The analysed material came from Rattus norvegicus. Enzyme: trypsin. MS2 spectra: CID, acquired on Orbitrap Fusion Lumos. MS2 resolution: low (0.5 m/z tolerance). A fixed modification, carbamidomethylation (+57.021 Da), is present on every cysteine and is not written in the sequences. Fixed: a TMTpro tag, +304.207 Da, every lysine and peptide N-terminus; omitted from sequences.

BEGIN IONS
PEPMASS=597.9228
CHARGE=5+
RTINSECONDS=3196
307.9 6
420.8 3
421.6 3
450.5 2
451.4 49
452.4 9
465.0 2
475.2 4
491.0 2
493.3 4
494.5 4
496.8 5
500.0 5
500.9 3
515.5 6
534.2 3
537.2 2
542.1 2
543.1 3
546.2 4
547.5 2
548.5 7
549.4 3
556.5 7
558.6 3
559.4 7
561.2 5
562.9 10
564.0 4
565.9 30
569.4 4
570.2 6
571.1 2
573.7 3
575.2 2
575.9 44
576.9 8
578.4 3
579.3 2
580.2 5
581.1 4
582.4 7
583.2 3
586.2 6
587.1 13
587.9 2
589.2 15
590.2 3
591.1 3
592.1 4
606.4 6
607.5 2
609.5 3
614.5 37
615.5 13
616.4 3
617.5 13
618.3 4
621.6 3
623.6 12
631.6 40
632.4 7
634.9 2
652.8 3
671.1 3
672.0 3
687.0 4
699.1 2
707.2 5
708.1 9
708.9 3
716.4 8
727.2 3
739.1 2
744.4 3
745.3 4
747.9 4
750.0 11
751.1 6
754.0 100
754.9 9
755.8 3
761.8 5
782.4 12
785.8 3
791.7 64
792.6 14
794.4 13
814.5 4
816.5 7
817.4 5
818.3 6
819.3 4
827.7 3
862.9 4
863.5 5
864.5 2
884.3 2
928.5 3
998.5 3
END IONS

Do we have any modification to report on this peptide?
No.

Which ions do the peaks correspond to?
451.4,y1
452.4,y1 M+1
493.3,b2
562.9,b7^2
575.9,y12^3
606.4,b3
607.5,b3 M+1
614.5,y2
615.5,y2 M+1
631.6,b8^2
750.0,y10^2
754.0,b17^3
791.7,b18^3
794.4,y17^3
928.5,y5

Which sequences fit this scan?
- TSLPHFHHPETTRPDSNIYK	0.99

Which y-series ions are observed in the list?
y1, y2, y5, y10, y12 and y17.

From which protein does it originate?
Dematin actin binding protein (Dmtn, A0A8I6AT61), residues 123 to 142 (not unique: other genes encoding it, 1).